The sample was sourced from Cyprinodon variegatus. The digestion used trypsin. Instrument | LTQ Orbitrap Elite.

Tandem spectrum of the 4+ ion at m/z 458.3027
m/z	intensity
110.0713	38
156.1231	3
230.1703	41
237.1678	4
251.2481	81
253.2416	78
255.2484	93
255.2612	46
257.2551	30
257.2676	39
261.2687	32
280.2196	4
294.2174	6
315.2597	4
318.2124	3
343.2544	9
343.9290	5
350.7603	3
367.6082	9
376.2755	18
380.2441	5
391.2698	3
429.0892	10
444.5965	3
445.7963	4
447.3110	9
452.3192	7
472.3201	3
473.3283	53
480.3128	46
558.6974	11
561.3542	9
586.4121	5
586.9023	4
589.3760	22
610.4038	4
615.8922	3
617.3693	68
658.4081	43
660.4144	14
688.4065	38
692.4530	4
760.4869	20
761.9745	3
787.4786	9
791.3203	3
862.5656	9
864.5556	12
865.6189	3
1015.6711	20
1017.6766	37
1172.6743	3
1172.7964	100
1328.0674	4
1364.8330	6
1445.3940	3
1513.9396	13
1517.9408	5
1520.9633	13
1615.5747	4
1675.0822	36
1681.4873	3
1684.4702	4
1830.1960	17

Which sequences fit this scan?
[+229.1629]-K[+229.1629]IK[+229.1629]DPNAK[+229.1629] (90%)

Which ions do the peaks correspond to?
ion	m/z
intact tag	230.1703
b1(2+)	294.2174
b2(2+)	350.7603
y1	376.2755
y2	447.3110
y3	561.3542
b4(2+)	586.9023
y4	658.4081
b6(2+)	692.4530
b4	1172.7964
p	1830.1960
Apparently also in the isolation window: [+229.1629]-LHHAVIPK[+229.1629], charge 3, m/z 458.30; its peaks: y2 473.3283, b2 480.3128, y3 586.4121, b3 617.3693, b4 688.4065, b5 787.4786